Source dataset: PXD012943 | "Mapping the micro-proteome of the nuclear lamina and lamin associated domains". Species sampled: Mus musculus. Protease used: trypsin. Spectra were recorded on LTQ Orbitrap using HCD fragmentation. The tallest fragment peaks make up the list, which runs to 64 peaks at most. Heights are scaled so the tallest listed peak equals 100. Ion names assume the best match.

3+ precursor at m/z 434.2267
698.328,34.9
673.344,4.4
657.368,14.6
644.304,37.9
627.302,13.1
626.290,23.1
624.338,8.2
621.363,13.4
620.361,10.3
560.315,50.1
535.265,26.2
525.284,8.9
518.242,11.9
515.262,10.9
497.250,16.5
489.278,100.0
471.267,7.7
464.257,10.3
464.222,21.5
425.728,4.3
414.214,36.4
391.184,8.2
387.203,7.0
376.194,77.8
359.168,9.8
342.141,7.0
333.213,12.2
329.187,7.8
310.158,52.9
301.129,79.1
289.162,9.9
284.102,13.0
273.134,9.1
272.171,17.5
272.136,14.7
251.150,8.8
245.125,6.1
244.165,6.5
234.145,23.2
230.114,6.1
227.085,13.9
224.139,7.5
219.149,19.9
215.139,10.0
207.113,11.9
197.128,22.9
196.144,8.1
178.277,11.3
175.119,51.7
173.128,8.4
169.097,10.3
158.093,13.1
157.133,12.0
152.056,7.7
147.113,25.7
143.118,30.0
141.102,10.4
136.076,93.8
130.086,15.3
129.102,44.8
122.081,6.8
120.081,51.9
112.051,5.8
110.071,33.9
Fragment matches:
110.07,immonium H
136.08,immonium Y
141.10,PA-CO internal
158.09,y1-NH3
169.10,PA internal
175.12,y1
197.13,LT-H2O internal
215.14,LT internal
251.15,HL internal
272.14,y2-NH3
273.13,a2
289.16,y2
301.13,b2
329.19,y6²⁺
359.17,y3-NH3
376.19,y3
414.21,b3
471.27,y4-H2O
489.28,y4
497.25,b4-H2O
515.26,b4
560.32,y5
626.29,b5-H2O
644.30,b5
657.37,y6
Top candidate: YHLTEPALSNR (prob. 99%)
Calculated mass: 1299.6571 Da | Matched intensity: 56% | Backbone bonds with an ion: 9 of 10 | From protein: Sphingomyelin phosphodiesterase 4 (Smpd4, Q6ZPR5) | Position in protein: 735-745 | Observed mass: 1299.658 Da | Order not fixed by the main ion series: Y1-H2